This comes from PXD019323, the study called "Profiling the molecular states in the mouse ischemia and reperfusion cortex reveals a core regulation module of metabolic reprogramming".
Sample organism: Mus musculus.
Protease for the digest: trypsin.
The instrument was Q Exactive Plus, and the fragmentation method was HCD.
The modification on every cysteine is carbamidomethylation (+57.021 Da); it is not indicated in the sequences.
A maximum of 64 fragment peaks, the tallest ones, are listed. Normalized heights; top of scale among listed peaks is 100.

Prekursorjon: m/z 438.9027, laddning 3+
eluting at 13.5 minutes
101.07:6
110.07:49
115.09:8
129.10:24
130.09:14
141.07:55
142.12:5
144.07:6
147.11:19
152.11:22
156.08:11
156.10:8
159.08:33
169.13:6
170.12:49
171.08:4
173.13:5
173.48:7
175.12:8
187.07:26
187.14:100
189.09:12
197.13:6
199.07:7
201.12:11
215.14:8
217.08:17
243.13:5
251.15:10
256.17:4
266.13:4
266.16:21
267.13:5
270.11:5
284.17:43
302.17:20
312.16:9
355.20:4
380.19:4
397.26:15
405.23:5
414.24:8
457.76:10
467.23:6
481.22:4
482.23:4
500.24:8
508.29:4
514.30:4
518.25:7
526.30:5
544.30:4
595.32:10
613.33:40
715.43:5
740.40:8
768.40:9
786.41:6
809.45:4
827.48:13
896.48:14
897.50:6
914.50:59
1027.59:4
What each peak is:
147.11  y1
284.17  y2
397.26  y3
526.30  y4
613.33  y5
827.48  y6
414.24  y6++
914.50  y7
457.76  y7++
1027.59  y8
514.30  y8++
187.07  b2
129.10  y1-H2O
130.09  y1-NH3
266.16  y2-H2O
508.29  y4-H2O
595.32  y5-H2O
809.45  y6-H2O
405.23  y6-H2O++
896.48  y7-H2O
270.11  b3-H2O
159.08  a2
173.13  internal IS-CO
187.14  internal TI-CO
189.09  internal DT-CO
197.13  internal TI-H2O
199.07  internal DT-H2O
201.12  internal IS
215.14  internal TI
217.08  internal DT
243.13  internal EL
251.15  internal LH
302.17  internal SK[hydroxyisobutyryl]
518.25  internal SK[hydroxyisobutyryl]SE
544.30  internal K[hydroxyisobutyryl]SEL
110.07  imm(H)
Proposed peptide: ADTISK[hydroxyisobutyryl]SELHK
Certainty: 90%
Theoretical neutral mass: 1313.6827 Da
Precursor mass error: +2.7 ppm
Intensity explained: 69%
Backbone bonds with an ion: 9 of 10
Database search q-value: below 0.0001
Source protein: Septin-8 (Septin8, Q8CHH9)
Taxon: Mus musculus
Measured neutral mass: 1313.686 Da
Stretches of unproven order: A1-D2